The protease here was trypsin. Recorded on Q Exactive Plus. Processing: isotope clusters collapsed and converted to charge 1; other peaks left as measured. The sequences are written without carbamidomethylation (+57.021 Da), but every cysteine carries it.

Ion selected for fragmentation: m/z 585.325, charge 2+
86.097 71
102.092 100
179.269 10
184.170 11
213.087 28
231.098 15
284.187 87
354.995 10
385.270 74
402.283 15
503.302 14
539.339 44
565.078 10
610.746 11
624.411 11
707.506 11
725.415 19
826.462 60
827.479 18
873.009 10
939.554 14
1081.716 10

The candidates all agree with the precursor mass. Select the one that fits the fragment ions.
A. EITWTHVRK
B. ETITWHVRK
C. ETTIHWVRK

Chosen: B (ETITWHVRK).

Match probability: 99%
Ions assigned: 86.10: L/I immonium, 213.09: b2-H2O, 231.10: b2, 402.28: y3, 539.34: y4, 725.42: y5, 826.46: y6, 939.55: y7